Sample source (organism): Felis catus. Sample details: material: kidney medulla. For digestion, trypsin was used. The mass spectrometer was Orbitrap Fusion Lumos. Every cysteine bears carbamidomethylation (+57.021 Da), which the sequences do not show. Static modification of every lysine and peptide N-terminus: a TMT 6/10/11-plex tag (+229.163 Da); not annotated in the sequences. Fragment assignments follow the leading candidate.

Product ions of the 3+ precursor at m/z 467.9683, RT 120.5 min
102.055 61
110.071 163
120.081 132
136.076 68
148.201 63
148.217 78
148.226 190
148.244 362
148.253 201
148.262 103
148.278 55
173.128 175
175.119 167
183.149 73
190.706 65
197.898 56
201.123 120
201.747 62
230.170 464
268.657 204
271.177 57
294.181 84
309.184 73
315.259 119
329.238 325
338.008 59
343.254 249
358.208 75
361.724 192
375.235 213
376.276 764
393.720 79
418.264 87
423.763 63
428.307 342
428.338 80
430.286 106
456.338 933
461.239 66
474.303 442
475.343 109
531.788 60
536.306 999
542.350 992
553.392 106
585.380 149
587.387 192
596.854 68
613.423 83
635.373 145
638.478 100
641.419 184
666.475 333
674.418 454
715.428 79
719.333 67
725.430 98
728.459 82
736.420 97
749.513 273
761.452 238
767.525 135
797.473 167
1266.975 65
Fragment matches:
mz,ion
230.17,tag ion
268.66,y2 2+
315.26,a1
343.25,b1
376.28,y1
456.34,b2
536.31,y2
553.39,b3
635.37,y3
638.48,a4
666.48,b4
736.42,y4
749.51,b5-H2O
767.53,b5
Rank 1: ILPLTVCK, probability 0.99
Calculated mass: 1400.8831 Da
From protein: Complement component C7 (C7, A0ABI7YWA4)
Species: Felis catus
Precursor neutral mass: 1400.883 Da
Order not shown by the fragments: none